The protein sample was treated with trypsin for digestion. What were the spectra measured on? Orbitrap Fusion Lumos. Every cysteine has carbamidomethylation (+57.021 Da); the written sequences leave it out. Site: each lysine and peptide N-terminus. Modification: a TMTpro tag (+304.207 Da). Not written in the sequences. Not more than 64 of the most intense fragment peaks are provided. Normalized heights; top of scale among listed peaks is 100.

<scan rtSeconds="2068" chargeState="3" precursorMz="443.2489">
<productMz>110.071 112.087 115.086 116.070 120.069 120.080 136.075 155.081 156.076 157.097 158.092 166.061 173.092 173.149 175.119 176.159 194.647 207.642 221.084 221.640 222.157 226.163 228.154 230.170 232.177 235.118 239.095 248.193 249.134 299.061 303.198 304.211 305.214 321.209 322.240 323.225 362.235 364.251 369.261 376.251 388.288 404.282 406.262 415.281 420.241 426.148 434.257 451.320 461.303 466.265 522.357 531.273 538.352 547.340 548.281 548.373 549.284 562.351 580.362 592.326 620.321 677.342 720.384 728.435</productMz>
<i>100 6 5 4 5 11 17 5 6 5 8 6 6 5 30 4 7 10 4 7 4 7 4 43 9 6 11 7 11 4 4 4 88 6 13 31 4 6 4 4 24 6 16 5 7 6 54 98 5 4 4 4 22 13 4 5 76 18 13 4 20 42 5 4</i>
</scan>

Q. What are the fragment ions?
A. y1 +K 451.320 | y1++ 226.163 | y2 +E 580.362 | b1 +E 434.257 | b2 +D 549.284 | b3 +A 620.321 | b4 +G 677.342 | y2-H2O 562.351 | b2-H2O 531.273 | a1 406.262 | a3 592.326 | intact tag 305.214

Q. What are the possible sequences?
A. EDAGAEK
Reliability: very high, 99%

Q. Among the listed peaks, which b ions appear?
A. b1, b2, b3 and b4.